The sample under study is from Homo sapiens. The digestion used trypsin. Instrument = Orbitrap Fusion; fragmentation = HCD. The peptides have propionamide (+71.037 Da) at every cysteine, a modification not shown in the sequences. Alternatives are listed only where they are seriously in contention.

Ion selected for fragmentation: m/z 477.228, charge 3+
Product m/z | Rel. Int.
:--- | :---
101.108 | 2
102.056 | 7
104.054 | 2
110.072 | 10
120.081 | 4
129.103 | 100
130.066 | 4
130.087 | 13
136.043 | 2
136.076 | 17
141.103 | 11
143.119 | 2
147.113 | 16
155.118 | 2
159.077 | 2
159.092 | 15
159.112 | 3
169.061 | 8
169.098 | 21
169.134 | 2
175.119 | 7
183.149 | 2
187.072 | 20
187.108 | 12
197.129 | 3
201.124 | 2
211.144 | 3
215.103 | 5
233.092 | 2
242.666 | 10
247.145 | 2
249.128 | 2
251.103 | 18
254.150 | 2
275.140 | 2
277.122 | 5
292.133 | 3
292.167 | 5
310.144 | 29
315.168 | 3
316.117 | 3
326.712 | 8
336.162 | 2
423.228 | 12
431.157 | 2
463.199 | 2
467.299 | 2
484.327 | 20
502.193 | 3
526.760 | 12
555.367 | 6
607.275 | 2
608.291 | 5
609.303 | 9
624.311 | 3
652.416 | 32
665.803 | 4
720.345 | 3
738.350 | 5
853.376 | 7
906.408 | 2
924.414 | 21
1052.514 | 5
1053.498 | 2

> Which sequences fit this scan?
VDYKADEWLM(diox)K
Confidence in the match: 0.90
Also possible: none

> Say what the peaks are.
y1 +K at 147.113 | y2 +M(diox) at 310.144 | y3 +L at 423.228 | y4 +W at 609.303 | y5 +E at 738.350 | y6 +D at 853.376 | y7 +A at 924.414 | y8 +K at 1052.514 | y8^2 at 526.760 | y9^2 +Y at 608.291 | y10^2 +D at 665.803 | b2 +VD at 215.103 | y1-H2O at 129.103 | y1-NH3 at 130.087 | y2-H2O at 292.133 | y5-H2O at 720.345 | y7-H2O at 906.408 | a2 at 187.108 | KAD internal at 315.168 | ADE internal at 316.117 | DEW internal at 431.157 | WLM(diox) internal at 463.199 | ADEW internal at 502.193 | imm(K) at 101.108 | imm(E) at 102.056 | imm(M) at 104.054 | imm(Y) at 136.076 | imm(W) at 159.092